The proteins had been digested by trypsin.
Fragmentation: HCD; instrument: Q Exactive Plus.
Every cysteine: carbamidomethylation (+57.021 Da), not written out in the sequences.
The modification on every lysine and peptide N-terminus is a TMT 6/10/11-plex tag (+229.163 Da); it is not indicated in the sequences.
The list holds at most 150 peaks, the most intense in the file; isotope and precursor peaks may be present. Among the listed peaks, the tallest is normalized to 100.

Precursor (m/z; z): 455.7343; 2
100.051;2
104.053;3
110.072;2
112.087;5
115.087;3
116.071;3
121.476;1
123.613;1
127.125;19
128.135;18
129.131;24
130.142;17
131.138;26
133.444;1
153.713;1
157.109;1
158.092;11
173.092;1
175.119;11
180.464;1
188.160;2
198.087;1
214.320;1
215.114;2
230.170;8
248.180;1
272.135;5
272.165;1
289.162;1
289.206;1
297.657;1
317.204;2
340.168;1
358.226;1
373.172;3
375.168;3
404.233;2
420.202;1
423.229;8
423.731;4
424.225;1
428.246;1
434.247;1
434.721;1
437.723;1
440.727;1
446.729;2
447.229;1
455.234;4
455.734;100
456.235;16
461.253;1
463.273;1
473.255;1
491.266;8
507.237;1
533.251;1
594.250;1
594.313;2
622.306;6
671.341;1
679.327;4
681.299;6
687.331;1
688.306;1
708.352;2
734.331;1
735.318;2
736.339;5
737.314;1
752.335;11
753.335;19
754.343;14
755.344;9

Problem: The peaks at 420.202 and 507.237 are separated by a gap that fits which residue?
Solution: That is a gap of 87.035, so it matches serine (S) (residue mass 87.032).

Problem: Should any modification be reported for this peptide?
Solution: No.

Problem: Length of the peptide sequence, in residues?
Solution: The peptide is 7 residues long.

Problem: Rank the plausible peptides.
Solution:
1. SSSMGGR, probability 0.99

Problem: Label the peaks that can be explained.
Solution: y1 +R 175.12 | y3 +GG 289.16 | y4 +M 420.20 | y5 +S 507.24 | b1 +S 317.20 | b2 +S 404.23 | b3 +S 491.27 | b4 +M 622.31 | b5 +G 679.33 | y1-18 157.11 | y1-17 158.09 | y2-17 215.11 | y3-17 272.14 | b3-18 473.26 | a1 289.21 | a3 463.27 | a4 594.31 | prec-18^2 446.73 | prec^2 455.73 | M immonium 104.05 | R-17 immonium 112.09 | whole tag 230.17 | tag reporter 127.13 | tag reporter 128.14 | tag reporter 129.13 | tag reporter 130.14 | tag reporter 131.14 | prec-18^2 isotope 447.23 | prec^2 isotope 456.24

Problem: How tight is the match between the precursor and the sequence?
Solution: Calc. m/z 455.7343, error -0.1 ppm.